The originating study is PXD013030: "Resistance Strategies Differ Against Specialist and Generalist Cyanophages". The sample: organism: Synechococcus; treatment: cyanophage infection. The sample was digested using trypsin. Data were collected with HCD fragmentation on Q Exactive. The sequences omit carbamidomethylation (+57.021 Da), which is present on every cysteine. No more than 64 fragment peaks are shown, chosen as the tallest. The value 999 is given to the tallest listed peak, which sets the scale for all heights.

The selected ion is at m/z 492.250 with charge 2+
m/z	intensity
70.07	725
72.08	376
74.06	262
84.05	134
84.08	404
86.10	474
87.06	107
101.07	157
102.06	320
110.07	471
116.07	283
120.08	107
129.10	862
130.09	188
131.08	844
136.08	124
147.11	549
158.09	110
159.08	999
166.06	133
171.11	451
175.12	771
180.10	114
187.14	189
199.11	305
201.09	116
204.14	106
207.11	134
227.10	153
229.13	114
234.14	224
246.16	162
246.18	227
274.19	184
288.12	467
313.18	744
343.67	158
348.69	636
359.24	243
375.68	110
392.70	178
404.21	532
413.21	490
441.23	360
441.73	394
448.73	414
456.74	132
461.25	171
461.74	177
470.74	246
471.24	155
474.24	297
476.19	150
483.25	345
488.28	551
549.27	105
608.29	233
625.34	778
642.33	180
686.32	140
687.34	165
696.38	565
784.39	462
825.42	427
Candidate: SAEAHELAR
Est. probability: 0.99
Modifications: none; Intensity explained: 51%; Backbone bonds with an ion: 8 of 8; Neutral mass: 982.485 Da; Specificity: one end was not made by the enzyme
Fragment ions:
* 84.05 = imm. E-H2O
* 86.10 = imm. L/I
* 102.06 = imm. E
* 110.07 = imm. H
* 131.08 = a2
* 158.09 = y1-NH3
* 159.08 = b2
* 175.12 = y1
* 201.09 = int AE
* 229.13 = y2-NH3
* 246.16 = y2
* 288.12 = b3
* 313.18 = y5 2+
* 348.69 = y6 2+
* 359.24 = y3
* 404.21 = y7-H2O 2+
* 413.21 = y7 2+
* 448.73 = y8 2+
* 483.25 = prec-H2O 2+
* 488.28 = y4
* 625.34 = y5
* 696.38 = y6
* 825.42 = y7